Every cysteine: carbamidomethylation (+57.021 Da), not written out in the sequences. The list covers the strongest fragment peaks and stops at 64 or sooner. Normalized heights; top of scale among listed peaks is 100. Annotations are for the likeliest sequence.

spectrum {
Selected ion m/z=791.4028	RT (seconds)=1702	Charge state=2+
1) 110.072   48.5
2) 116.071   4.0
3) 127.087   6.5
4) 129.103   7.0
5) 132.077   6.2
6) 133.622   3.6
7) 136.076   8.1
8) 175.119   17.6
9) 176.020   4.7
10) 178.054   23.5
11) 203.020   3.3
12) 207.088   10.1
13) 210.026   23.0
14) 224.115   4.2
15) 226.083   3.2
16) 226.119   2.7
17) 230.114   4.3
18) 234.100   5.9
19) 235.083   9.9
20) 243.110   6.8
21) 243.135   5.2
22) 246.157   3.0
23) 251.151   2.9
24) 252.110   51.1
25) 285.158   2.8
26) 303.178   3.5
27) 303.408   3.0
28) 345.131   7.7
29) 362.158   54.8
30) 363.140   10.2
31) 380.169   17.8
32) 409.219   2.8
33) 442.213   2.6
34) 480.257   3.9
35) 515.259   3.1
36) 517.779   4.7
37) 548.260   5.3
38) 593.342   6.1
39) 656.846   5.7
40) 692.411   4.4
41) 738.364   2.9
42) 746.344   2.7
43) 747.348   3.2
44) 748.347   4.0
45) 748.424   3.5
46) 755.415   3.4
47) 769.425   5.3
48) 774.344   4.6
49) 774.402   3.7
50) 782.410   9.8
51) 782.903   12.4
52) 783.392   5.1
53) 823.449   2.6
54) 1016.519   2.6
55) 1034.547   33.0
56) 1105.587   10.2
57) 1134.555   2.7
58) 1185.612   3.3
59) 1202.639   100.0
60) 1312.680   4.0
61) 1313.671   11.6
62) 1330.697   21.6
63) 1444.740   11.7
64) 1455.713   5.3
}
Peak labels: 110.072 imm. H, 136.076 imm. Y, 175.119 y1, 224.115 a2, 226.119 int(QP), 234.100 b2-H2O, 235.083 b2-NH3, 243.110 int(NQ), 246.157 y2, 252.110 b2, 362.158 b3-H2O, 363.140 b3-NH3, 380.169 b3, 409.219 y3, 442.213 int(PNMV), 480.257 y4, 517.779 y9++, 548.260 b5, 593.342 y5, 692.411 y6, 823.449 y7, 1034.547 y9, 1105.587 y10, 1185.612 y11-NH3, 1202.639 y11, 1313.671 y12-NH3, 1330.697 y12, 1444.740 y13
Match: HNQPAPNMVLAYAR, high, 99%
Mods: none | Chemical formula: C69H108N22O19S | Monoisotopic mass: 1580.7882 Da | Error: +1.8 ppm | Explained intensity: 69% | Source protein: Porin (NITINOP_1508, A0A0S4KPX3) | Protein's organism: Candidatus Nitrospira | Precursor neutral mass: 1580.791 Da | Order taken from the database: P6-N7

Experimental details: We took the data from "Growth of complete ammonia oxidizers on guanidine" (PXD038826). The sample was sourced from Candidatus Nitrospira inopinata. The digestion used trypsin. Instrument: Q Exactive HF; fragmentation: HCD.